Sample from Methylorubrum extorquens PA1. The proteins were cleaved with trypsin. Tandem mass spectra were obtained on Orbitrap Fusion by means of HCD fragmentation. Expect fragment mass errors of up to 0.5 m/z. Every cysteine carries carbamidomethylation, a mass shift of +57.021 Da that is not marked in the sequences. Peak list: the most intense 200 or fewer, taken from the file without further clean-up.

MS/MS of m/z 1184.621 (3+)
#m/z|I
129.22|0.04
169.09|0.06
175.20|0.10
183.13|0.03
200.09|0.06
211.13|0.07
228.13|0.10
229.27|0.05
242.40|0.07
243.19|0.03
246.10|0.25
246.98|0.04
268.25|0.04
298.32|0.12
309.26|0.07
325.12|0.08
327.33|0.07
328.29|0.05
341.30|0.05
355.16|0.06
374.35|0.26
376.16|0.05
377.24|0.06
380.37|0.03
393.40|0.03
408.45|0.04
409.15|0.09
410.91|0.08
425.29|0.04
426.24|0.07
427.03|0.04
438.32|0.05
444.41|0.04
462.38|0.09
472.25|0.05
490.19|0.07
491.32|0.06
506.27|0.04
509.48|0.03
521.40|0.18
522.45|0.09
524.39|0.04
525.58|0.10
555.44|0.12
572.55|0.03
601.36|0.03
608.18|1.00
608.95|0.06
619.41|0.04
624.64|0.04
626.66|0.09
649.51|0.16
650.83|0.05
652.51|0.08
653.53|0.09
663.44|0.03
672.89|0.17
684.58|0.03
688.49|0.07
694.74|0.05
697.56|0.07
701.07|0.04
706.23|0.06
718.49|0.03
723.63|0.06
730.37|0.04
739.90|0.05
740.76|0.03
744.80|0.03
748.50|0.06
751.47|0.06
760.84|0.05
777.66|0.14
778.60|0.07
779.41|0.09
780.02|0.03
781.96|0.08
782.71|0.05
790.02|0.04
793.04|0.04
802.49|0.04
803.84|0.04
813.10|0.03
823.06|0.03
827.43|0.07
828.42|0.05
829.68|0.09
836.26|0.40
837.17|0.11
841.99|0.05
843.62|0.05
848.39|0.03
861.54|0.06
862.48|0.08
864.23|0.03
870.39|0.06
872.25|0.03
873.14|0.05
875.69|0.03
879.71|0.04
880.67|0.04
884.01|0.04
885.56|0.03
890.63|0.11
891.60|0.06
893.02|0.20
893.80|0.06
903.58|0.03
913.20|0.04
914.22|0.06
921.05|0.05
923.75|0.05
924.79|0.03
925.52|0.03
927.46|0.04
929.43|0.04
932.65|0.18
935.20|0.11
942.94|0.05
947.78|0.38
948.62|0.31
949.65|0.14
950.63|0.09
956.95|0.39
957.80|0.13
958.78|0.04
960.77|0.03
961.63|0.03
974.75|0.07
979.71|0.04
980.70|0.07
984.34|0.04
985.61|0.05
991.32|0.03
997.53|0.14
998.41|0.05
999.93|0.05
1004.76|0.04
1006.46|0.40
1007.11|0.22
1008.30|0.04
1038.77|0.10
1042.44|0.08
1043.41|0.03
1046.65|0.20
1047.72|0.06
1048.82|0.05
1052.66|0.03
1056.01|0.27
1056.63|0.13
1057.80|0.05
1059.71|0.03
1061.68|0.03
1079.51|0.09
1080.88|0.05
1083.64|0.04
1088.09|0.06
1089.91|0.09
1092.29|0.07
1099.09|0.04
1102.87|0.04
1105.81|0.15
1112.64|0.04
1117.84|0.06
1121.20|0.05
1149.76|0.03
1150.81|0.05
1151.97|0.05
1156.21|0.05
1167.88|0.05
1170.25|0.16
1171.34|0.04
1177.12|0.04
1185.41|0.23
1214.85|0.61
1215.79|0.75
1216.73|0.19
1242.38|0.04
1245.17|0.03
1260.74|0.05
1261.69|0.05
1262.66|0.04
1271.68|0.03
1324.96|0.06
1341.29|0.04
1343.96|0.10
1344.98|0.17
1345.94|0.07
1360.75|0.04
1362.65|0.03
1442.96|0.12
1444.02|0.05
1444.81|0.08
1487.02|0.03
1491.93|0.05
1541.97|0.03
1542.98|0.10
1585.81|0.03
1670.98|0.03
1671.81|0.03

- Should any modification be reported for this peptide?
  Yes, record oxidation on M3.

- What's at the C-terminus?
  That is arginine (R).

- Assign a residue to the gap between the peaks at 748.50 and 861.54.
  Between the peaks lies a gap of 113.04, matching leucine or isoleucine (L/I), for which the residue mass is 113.08.

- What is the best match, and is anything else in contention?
  #1 GGM[+15.9949]DIEEIAAKEPEALIQVVVEPAVGLQQFQAR, 99%

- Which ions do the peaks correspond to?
  175.20 → y1
246.10 → y2 or b5++
374.35 → y3
377.24 → b4
462.38 → a5
521.40 → y4
608.18 → y11++
619.41 → b6
649.51 → y5
748.50 → b7
777.66 → y6
778.60 → y6 13C
779.41 → b15++
836.26 → b16++
861.54 → b8
890.63 → y7
891.60 → y7 13C
932.65 → b9 or y17-H2O++
947.78 → y8
956.95 → b18++
1006.46 → b19++
1046.65 → y9
1047.72 → y9 13C
1056.01 → b20++
1117.84 → y10
1214.85 → y11
1260.74 → b12
1343.96 → y12
1442.96 → y13
1444.02 → y13 13C
1541.97 → y14
1670.98 → b16
1671.81 → b16 13C

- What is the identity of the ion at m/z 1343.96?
  m/z 1343.96, ion y12, the last 12 residues (EPAVGLQQFQAR), charge 1+.

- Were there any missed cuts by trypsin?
  It contains 1, located after K11.

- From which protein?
  Succinate--CoA ligase [ADP-forming] subunit beta (mtkA, A0A1S1P402), residues 129 to 161.